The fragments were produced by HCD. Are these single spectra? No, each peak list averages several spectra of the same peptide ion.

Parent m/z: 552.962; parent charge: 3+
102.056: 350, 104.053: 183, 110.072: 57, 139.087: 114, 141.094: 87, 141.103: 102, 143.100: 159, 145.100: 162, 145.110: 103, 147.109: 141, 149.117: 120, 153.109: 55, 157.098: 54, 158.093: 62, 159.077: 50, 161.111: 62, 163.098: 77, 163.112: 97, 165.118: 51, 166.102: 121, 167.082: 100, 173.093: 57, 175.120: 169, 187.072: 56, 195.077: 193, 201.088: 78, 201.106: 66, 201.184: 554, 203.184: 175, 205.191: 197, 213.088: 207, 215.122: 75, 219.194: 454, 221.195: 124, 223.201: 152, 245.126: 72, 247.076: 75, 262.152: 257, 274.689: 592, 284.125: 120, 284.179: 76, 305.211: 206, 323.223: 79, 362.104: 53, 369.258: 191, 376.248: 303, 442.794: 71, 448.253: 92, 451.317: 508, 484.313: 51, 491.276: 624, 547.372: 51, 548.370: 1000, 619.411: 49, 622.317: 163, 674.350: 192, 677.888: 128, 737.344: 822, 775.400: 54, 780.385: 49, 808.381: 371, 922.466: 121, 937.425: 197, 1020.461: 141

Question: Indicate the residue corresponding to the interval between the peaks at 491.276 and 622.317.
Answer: Measured gap 131.041 versus residue mass 131.040: a match to methionine (M).

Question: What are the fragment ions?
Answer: 451.317 is y1, 548.370 is y2, 274.689 is y2 2+, 619.411 is y3, 376.248 is b1, 491.276 is b2, 622.317 is b3, 737.344 is b4, 808.381 is b5, 937.425 is b6, 1020.461 is b7-H2O, 780.385 is a5, 145.100 is internal TA-CO, 159.077 is internal DA-CO, 173.093 is internal TA, 187.072 is internal DA, 201.088 is internal AE, 247.076 is internal DM, 362.104 is internal DMD, 102.056 is imm E, 104.053 is imm M, 305.211 is whole tag

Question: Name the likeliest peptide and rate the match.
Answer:
  [iTRAQ8plex]-ADMDAETAPK[iTRAQ8plex] [almost certain, 99%]

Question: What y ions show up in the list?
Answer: y1, y2 and y3.

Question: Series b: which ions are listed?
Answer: b1, b2, b3, b4, b5 and b6.

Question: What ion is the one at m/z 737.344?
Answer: For m/z 737.344, the assignment is b4: the first 4 residues (ADMD), charge 1+.